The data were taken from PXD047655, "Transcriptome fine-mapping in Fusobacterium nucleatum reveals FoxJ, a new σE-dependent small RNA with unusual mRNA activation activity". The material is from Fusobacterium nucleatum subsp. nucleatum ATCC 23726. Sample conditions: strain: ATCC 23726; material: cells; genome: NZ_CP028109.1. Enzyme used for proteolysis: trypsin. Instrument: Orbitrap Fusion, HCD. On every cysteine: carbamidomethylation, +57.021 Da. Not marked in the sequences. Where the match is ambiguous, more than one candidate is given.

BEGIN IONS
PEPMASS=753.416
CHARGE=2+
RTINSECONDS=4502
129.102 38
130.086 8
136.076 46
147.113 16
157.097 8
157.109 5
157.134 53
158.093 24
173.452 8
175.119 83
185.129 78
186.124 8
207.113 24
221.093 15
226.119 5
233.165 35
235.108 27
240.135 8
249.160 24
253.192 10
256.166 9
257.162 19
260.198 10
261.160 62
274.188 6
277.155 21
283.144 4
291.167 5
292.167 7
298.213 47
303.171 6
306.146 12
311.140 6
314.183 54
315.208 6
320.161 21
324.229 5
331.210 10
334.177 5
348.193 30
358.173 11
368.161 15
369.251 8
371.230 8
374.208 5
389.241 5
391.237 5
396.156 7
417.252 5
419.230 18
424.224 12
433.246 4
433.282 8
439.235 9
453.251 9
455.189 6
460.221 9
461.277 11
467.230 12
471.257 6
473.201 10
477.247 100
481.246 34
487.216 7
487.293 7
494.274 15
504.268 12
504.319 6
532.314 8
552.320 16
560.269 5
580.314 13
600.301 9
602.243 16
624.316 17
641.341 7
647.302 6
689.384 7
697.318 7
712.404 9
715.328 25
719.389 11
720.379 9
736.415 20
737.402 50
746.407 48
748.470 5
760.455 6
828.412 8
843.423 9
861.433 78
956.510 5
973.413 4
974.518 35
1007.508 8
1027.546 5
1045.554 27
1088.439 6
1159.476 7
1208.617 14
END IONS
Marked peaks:
m/z 147.11: y1 +K
m/z 260.20: y2 +L
m/z 389.24: y3 +E
m/z 504.27: y4 +D
m/z 689.38: y6 +GK
m/z 746.41: y7 +G
m/z 861.43: y8 +N(deam)
m/z 974.52: y9 +I
m/z 1045.55: y10 +A
m/z 1208.62: y11 +Y
m/z 185.13: b2 +AL
m/z 298.21: b3 +L
m/z 461.28: b4 +Y
m/z 532.31: b5 +A
m/z 129.10: y1-H2O
m/z 130.09: y1-NH3
m/z 371.23: y3-H2O
m/z 843.42: y8-H2O
m/z 956.51: y9-H2O
m/z 1027.55: y10-H2O
m/z 157.13: a2
m/z 433.28: a4
m/z 504.32: a5
m/z 348.19: int. LYA
m/z 358.17: int. N(deam)GGK
m/z 136.08: immonium Y
Interpretation: ALLYAIN(deam)GGKDELK
Posterior probability: 50%
Other contenders: ALLYAIN(deam)GGKDEIK, 50%
I/L variants: identical fragment masses.